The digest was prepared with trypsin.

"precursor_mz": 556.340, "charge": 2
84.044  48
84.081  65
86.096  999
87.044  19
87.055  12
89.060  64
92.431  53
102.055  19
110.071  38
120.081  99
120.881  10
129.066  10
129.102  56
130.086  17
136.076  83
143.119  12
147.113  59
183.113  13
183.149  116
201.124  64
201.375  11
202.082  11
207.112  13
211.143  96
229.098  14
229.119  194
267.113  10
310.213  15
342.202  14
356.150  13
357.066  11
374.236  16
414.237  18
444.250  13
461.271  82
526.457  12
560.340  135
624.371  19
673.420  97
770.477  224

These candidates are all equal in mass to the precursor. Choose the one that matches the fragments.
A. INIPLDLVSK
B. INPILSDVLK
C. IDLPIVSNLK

IDLPIVSNLK, labeled C. How many b and y ions match? 1 for A, 1 for B and 8 for C.

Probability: 99%
Fragment matches: 86.096 immonium L/I, 770.477 y7+, 229.119 b2+, 560.340 y5+, 183.149 int. LP-CO, 673.420 y6+, 211.143 int. LP, 461.271 y4+, 84.081 immonium K-NH3, 201.124 a2+, 147.113 y1+, 129.102 y1-H2O+, 624.371 int. PIVSNL, 414.237 int. IVSN, 130.086 y1-NH3+, 374.236 y3+, 310.213 int. PIV, 342.202 b3+, 87.055 immonium N, 202.082 int. SN